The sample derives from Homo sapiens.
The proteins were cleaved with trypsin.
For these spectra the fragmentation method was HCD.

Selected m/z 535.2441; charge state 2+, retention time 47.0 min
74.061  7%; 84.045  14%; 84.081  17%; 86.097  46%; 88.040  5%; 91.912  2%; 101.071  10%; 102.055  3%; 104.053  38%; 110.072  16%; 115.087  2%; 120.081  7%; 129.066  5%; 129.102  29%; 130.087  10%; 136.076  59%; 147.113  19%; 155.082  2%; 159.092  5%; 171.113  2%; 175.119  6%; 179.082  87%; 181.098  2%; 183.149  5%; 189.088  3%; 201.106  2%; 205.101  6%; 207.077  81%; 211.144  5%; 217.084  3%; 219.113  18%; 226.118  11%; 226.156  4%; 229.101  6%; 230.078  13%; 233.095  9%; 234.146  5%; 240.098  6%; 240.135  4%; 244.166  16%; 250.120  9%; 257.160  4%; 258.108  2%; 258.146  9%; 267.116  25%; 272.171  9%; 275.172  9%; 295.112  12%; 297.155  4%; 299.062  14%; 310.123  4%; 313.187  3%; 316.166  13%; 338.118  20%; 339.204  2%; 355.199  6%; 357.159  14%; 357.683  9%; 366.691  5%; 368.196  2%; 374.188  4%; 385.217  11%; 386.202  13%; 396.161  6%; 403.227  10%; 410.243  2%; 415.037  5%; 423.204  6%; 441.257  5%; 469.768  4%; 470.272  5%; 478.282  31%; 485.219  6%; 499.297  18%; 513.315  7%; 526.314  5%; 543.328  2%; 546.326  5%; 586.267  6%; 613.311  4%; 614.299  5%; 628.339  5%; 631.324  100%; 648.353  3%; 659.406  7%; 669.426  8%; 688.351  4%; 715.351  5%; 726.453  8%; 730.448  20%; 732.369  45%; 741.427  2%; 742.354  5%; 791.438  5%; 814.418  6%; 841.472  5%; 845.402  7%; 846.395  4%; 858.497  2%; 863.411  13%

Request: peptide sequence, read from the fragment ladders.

A neutral mass of 1068.474 Da follows from the precursor at m/z 535.2441 with charge 2+.

y series, read from the C-terminus, beginning at water plus a proton (19.018):
y1 147.113: +128.095 = K
y2 275.172: +128.059 = Q
y3 403.227: +128.055 = Q
y5 631.324: +228.097 = maybe D + L/I, or E + V, or M + P, or N + N; order not shown
y6 732.369: +101.045 = T
y7 863.411: +131.042 = M
Subtract the last y ion from the whole peptide (MH+): 206.07 = Y with the terminal +43.01

Reading the b ions from the N-terminus, with a proton (1.007) as the start:
b1 207.077: +206.070 = Y with the terminal +43.01
b2 338.118: +131.041 = M

Reading, N- to C-terminus: [Carbamyl]-YMT<gap 228.097>QQK (unresolved stretches are given as masses).

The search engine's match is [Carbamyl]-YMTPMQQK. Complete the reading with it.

228.097: PM, 228.093 by calculation
Whole peptide: calculated 1068.473 Da, measured 1068.474.

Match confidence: firm
Assigned peaks:
74.061 → imm. T
84.045 → imm. Q-17
84.081 → imm. K-17
101.071 → imm. Q
104.053 → imm. M
129.102 → y1-18
130.087 → y1-17
136.076 → imm. Y
147.113 → y1
179.082 → a1
201.106 → int PM-28
205.101 → int MT-28
207.077 → b1
229.101 → int PM
233.095 → int MT
257.160 → y2-18
258.146 → y2-17
275.172 → y2
310.123 → a2
316.166 → y5^2
338.118 → b2
357.159 → int PMQ
357.683 → y6-18^2
366.691 → y6^2
385.217 → y3-18
386.202 → y3-17
403.227 → y3
423.204 → y7-18^2
485.219 → int PMQQ
614.299 → y5-17
631.324 → y5
715.351 → y6-17
732.369 → y6
845.402 → y7-18
846.395 → y7-17
863.411 → y7